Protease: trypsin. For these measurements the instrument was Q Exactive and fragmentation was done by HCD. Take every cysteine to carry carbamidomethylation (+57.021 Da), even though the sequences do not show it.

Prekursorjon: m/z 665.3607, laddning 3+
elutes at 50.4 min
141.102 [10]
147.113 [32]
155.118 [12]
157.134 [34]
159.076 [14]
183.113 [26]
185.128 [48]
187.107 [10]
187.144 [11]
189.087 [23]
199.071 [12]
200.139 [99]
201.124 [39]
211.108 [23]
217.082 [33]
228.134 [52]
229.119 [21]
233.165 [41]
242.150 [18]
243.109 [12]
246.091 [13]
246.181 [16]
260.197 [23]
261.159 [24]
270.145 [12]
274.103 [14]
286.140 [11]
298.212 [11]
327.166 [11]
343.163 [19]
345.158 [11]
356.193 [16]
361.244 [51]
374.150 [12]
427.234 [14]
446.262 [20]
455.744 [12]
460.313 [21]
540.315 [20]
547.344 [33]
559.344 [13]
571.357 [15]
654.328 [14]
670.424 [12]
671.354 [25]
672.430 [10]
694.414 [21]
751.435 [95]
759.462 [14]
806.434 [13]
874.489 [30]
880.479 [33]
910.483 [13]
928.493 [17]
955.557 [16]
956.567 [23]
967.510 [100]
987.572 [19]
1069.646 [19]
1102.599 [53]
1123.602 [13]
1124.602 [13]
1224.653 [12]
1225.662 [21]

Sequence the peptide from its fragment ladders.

The precursor appears at m/z 665.3607 with charge 3+; its neutral mass is 1993.060 Da.

y series, C-terminal residue first, counted from water plus a proton (19.018):
y1 147.113: +128.095 = K
y2 260.197: +113.084 = L/I
y3 361.244: +101.047 = T
y4 460.313: +99.069 = V
y5 547.344: +87.031 = S
y6 694.414: +147.070 = F
y7 751.435: +57.021 = G
y8 880.479: +129.044 = E
y9 967.510: +87.031 = S
y? 1123.602: +156.092 = tentatively R, or G + V, order unknown
y? 1224.653: +101.051 = T
End of the y ladder to MH+: 769.41 = a stretch that the mass alone does not identify

The b-ion series, read from the N-terminus, with a start of 1.007 (one proton):
b2 185.128: +184.121 = tentatively A + L/I, order unknown
b3 298.212: +113.084 = L/I
b5 540.315: +242.103 = tentatively N + Q, order unknown
b6 671.354: +131.039 = M
b? 928.493: +257.139 = tentatively E + K, or R + T, order unknown

Across the two ladders, b 671.354 to the complement of y 1224.653: 99.07 = V
Across the two ladders, b 928.493 to the complement of y 1123.602: 57.02 = G
Across the two ladders, b 928.493 to the complement of y 967.510: 99.07 = V

The steps fix [184.121 Da]L[242.103 Da]MVTGVSEGFSVTLK, where a mass stands for residues that they leave open. L stands for leucine or isoleucine, which have the same mass.

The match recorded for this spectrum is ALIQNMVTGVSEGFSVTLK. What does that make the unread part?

Gap 184.121 -> AL (184.121)
Gap 242.103 -> QN (242.102)
Whole peptide: calculated 1993.055 Da, measured 1993.060.

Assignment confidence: 0.99
Assignments: {"y1": 147.113, "y2": 260.197, "y3": 361.244, "y4": 460.313, "y5": 547.344, "y6": 694.414, "y7": 751.435, "y8": 880.479, "y9": 967.510, "y11": 1123.602, "y12": 1224.653, "b2": 185.128, "b3": 298.212, "b5": 540.315, "b6": 671.354, "b9": 928.493, "b6-NH3": 654.328, "b9-H2O": 910.483, "a2": 157.134, "int(SEG)": 274.103, "int(NMV)": 345.158, "int(IQN)": 356.193, "int(QNM)": 374.150, "y11 isotope": 1124.602}
Probably mixed in: NLDLDSIIAEVK, charge 2, m/z 665.37; its peaks: b2 228.134, y2 246.181, b3 343.163, y4 446.262, y5 559.344, y6 672.430, y7 759.462, y8 874.489, y9 987.572, y10 1102.599